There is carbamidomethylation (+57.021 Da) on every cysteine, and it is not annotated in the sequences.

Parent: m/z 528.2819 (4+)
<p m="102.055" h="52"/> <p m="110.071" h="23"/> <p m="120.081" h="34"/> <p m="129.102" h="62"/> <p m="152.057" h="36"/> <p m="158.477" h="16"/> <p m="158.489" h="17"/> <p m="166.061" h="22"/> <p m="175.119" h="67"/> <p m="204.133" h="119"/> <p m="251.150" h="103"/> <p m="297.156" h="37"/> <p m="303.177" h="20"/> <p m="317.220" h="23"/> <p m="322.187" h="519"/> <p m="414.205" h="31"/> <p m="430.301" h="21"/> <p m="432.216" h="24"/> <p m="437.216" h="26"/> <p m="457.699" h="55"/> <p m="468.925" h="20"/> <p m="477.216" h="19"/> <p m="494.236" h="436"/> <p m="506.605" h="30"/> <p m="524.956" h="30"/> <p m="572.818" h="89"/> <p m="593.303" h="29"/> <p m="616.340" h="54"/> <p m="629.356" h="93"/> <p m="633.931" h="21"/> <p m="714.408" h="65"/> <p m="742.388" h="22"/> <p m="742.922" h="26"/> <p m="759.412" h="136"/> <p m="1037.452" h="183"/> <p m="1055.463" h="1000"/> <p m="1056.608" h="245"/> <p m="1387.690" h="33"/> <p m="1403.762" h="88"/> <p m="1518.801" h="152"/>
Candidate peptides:
#1 LHNKISNPKIEENVGDFR	90%
Modified residues: none
Chemical formula: C92H148N28O29
Precursor mass error: +0.8 ppm
Cleavages seen: 7 of 17
Source protein: Prophage bactoprenol glucosyl transferase homolog (yfdH, P77293)
Residues: 140-157
Protein's organism: Escherichia coli
Precursor neutral mass: 2109.098 Da
Residues the ladder does not order: L1-H2, N3-E12
Annotated peaks:
<p m="102.055" h="52"/>(Imm-E) <p m="110.071" h="23"/>(Imm-H) <p m="120.081" h="34"/>(Imm-F) <p m="129.102" h="62"/>(unknown) <p m="152.057" h="36"/>(unknown) <p m="158.477" h="16"/>(unknown) <p m="158.489" h="17"/>(unknown) <p m="166.061" h="22"/>(unknown) <p m="175.119" h="67"/>(y1) <p m="204.133" h="119"/>(unknown) <p m="251.150" h="103"/>(b2) <p m="297.156" h="37"/>(y5++) <p m="303.177" h="20"/>(unknown) <p m="317.220" h="23"/>(unknown) <p m="322.187" h="519"/>(y2) <p m="414.205" h="31"/>(unknown) <p m="430.301" h="21"/>(unknown) <p m="432.216" h="24"/>(unknown) <p m="437.216" h="26"/>(y3) <p m="457.699" h="55"/>(unknown) <p m="468.925" h="20"/>(unknown) <p m="477.216" h="19"/>(unknown) <p m="494.236" h="436"/>(y4) <p m="506.605" h="30"/>(b13+++) <p m="524.956" h="30"/>(unknown) <p m="572.818" h="89"/>(unknown) <p m="593.303" h="29"/>(y5) <p m="616.340" h="54"/>(unknown) <p m="629.356" h="93"/>(b11-NH3++) <p m="633.931" h="21"/>(unknown) <p m="714.408" h="65"/>(unknown) <p m="742.388" h="22"/>(unknown) <p m="742.922" h="26"/>(unknown) <p m="759.412" h="136"/>(b13++) <p m="1037.452" h="183"/>(unknown) <p m="1055.463" h="1000"/>(unknown) <p m="1056.608" h="245"/>(unknown) <p m="1387.690" h="33"/>(unknown) <p m="1403.762" h="88"/>(b12) <p m="1518.801" h="152"/>(unknown)

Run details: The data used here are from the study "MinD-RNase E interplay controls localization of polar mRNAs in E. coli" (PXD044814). Derived from Escherichia coli. Conditions of this sample: strain: chi1488 (minicell-producing); material: minicells (cell poles); extract: anti-GFP pull-down of MS2-GFP-bound RNA, on-bead tryptic digest. The protease used was trypsin. Tandem mass spectra were obtained on Q Exactive Plus. Charge deconvolution was applied to those fragments whose charge was readable.